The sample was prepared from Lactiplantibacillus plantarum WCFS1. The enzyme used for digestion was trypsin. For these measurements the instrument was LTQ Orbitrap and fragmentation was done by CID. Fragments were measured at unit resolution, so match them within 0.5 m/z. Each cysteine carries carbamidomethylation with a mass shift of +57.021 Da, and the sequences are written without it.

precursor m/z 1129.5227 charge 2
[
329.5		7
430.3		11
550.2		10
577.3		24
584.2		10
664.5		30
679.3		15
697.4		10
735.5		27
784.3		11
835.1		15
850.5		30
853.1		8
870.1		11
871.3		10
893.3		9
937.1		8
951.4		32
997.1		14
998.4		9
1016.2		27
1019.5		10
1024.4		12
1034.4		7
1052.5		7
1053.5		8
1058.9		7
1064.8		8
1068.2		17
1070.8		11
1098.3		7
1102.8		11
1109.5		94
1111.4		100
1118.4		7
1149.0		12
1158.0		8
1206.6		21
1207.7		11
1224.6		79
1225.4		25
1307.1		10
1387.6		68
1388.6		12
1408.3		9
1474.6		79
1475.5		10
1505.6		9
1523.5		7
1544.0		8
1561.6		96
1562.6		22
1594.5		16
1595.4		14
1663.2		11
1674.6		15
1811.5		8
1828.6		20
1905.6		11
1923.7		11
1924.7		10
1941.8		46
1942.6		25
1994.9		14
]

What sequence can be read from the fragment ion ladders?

Taking the precursor at m/z 1129.5227 with its charge of 2+, we get a neutral mass of 2257.031 Da.

Reading the y ions from the C-terminus, with water plus a proton (19.018) as the start:
y 430.3: +411.3 = unidentified residues
y 577.3: +147.0 = F
y 664.5: +87.2 = S
y 735.5: +71.0 = A
y 850.5: +115.0 = D
y 951.4: +100.9 = T
y 1052.5: +101.1 = T
y 1109.5: +57.0 = G
y 1224.6: +115.1 = D
y 1387.6: +163.0 = Y
y 1474.6: +87.0 = S
y 1561.6: +87.0 = S
y 1674.6: +113.0 = L/I
What is left from the last y ion to MH+: 583.4 = unidentified residues

b ions, from the N-terminus, starting at a proton (1.007):
b 584.2: +583.2 = unidentified residues
b 697.4: +113.2 = L/I
b 784.3: +86.9 = S
b 1034.4: +250.1 = a mass that would fit H + L/I, or S + Y
b 1408.3: +373.9 = unidentified residues
b 1523.5: +115.2 = D
b 1594.5: +71.0 = A
b 1828.6: +234.1 = a mass that would fit A + Y, or F + S, or H + P, or M(+15.99) + S
b 1941.8: +113.2 = L/I
Last b ion to MH+ minus water: 298.2 = unidentified residues

Reading, N- to C-terminus: (583.2 Da)LSSYDGTTDASFL(298.2 Da) (unresolved stretches are given as masses). Mass does not tell L from I, so L stands for either.

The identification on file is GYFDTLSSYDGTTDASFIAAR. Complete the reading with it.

583.2 = GYFDT (calculated 583.228)
298.2 = AAR (calculated 298.175)
Total: 2257.018 Da calculated, 2257.031 Da from the precursor.

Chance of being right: 0.99
Matched peaks: 430.3 = y4; 577.3 = y5; 584.2 = b5; 664.5 = y6; 679.3 = b6-H2O; 697.4 = b6; 735.5 = y7; 784.3 = b7; 850.5 = y8; 937.1 = y18-H2O 2+; 951.4 = y9; 1016.2 = b9-H2O; 1019.5 = y19 2+; 1034.4 = b9; 1052.5 = y10; 1109.5 = y11; 1206.6 = b11 or y12-H2O; 1224.6 = y12; 1225.4 = y12 iso1; 1387.6 = y13; 1388.6 = y13 iso1; 1408.3 = b13; 1474.6 = y14; 1475.5 = y14 iso1; 1505.6 = b14-H2O; 1523.5 = b14; 1561.6 = y15; 1562.6 = y15 iso1; 1594.5 = b15; 1595.4 = b15 iso1; 1674.6 = y16; 1828.6 = b17; 1923.7 = b18-H2O; 1924.7 = b18-H2O iso1; 1941.8 = b18; 1942.6 = b18 iso1; 1994.9 = b19-H2O